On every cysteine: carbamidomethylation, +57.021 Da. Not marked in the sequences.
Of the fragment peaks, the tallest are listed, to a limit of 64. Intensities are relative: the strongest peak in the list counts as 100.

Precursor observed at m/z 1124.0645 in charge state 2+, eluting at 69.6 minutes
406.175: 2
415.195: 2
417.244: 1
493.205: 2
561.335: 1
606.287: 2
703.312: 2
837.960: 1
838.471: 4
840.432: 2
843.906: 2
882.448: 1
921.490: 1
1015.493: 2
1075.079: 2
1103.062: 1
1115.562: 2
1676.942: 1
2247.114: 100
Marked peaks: y5+ (561.335), y16++ (921.490), b4+ (406.175), b5+ +S (493.205), b6+ +I (606.287), b15++ (843.906), b18++ +PFV (1015.493), b7-H2O+ (703.312), parent-NH3++ (1115.562), parent+ (2247.114)
Best match: NAGYSIDEELKTTYTPFVAK
Confidence: 0.90
PTMs: none | Calculated monoisotopic mass: 2246.1107 Da | Error: +1.7 ppm | Cleavages seen: 5 of 19 | Organism: Flavobacterium johnsoniae | Measured neutral mass: 2246.114 Da

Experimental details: The sample derives from Flavobacterium johnsoniae. Conditions of this sample: medium: CYE medium. Proteins were cut into peptides with trypsin. Instrument | timsTOF Pro.